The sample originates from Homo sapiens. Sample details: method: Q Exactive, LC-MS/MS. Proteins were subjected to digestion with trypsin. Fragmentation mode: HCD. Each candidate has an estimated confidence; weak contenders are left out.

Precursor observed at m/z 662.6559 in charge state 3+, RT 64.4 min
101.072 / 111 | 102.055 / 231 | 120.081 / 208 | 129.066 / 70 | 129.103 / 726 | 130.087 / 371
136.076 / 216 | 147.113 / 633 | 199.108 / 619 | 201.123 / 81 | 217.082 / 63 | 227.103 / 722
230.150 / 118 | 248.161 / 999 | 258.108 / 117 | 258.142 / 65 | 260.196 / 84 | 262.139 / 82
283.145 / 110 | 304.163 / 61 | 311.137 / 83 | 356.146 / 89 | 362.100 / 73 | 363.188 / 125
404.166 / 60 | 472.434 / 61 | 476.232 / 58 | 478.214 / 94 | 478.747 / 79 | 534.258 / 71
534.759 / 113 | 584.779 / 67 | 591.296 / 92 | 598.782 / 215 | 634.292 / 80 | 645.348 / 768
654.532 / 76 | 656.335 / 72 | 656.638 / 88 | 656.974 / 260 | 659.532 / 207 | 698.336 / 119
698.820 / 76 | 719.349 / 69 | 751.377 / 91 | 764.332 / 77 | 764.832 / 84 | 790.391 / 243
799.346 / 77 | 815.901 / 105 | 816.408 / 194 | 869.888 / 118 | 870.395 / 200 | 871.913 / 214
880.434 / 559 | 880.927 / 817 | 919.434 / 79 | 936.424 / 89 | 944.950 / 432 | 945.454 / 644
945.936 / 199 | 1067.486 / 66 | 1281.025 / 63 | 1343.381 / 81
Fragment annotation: 147.113 -> y1 +K | 248.161 -> y2 +T | 363.188 -> y3 +D | 478.214 -> y4 +D | 591.296 -> y5 +L | 719.349 -> y6 +Q | 790.391 -> y7 +A | 919.434 -> y8 +E | 751.377 -> y13++ | 815.901 -> y14++ +E | 880.434 -> y15++ +E | 944.950 -> y16++ +E | 227.103 -> b2 +PE | 356.146 -> b3 +E | 534.258 -> b9++ | 598.782 -> b10++ +E | 634.292 -> b11++ +A | 698.336 -> b12++ +Q | 869.888 -> b15++ +LDD | 129.103 -> y1-H2O | 130.087 -> y1-NH3 | 230.150 -> y2-H2O | 871.913 -> y15-NH3++ | 936.424 -> y16-NH3++ | 199.108 -> a2 | 656.638 -> precursor-H2O+++ | 656.974 -> precursor-NH3+++ | 217.082 -> internal DT | 258.108 -> internal EQ | 101.072 -> immonium Q | 102.055 -> immonium E | 816.408 -> y14++ isotope | 870.395 -> b15++ isotope | 945.454 -> y16++ isotope
Putative IDs:
#1 PEEEQRGLQEAQLDDTK [0.99]
Monoisotopic mass: 1984.9338 Da | Precursor error: +6.1 ppm | Bonds covered: 12 of 16